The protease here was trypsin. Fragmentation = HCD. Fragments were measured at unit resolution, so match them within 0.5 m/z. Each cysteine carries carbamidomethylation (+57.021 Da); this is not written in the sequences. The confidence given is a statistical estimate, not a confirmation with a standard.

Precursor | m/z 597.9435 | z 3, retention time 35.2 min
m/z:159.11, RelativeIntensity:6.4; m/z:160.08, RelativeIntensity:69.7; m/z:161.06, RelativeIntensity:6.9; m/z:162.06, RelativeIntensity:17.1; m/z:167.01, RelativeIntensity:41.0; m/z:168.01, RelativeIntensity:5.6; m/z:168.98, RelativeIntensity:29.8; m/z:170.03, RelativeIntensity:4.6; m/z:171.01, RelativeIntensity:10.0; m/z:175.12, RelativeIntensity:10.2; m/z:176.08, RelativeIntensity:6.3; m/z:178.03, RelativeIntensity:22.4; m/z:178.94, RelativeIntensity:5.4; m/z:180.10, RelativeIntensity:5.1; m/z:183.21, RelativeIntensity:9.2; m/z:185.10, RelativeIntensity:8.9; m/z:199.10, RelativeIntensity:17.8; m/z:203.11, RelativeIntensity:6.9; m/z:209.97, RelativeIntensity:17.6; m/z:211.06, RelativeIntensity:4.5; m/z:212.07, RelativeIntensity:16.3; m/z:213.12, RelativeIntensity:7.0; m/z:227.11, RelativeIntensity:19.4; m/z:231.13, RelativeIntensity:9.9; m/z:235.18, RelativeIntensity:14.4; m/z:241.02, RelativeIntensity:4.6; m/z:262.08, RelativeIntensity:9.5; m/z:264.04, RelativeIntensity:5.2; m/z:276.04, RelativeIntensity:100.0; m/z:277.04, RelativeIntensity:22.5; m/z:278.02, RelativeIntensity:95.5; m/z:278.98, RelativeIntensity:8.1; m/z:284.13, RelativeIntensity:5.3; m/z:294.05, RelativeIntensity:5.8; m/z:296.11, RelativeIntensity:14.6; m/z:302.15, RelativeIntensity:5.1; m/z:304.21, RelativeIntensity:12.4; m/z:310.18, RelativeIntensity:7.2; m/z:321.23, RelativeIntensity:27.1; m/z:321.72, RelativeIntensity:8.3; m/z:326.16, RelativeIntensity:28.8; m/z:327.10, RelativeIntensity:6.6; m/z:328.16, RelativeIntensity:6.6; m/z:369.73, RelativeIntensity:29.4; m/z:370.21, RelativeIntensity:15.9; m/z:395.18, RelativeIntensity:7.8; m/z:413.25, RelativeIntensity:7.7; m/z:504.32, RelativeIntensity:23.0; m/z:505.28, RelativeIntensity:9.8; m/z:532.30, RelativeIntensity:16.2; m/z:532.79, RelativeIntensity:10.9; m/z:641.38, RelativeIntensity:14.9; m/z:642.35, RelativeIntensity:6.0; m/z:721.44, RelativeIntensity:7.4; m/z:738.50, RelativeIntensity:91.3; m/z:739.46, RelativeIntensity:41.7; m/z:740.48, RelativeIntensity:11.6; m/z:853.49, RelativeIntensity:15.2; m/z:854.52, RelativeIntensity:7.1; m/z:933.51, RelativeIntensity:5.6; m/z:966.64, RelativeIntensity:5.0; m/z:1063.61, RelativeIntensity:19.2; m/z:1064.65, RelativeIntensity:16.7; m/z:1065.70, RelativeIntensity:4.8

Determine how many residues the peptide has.
Peptide length = 17 residues.

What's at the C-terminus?
Arginine, R.

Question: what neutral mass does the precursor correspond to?
The neutral mass is 1790.809 Da, from (m/z − 1.00728) × 3.

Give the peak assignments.
y1 175.12; b3 212.07; y2 304.21; y5^2 321.23; y6^2 369.73; y4 504.32; y4 iso1 505.28; y9^2 532.30; y5 641.38; b7 642.35; y6-17 721.44; y6 738.50; y6 iso1 739.46; y7 853.49; y7 iso1 854.52; y8 966.64; y9 1063.61

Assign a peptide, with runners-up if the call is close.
{"GGPETEASPLDPHAEER": "99%"}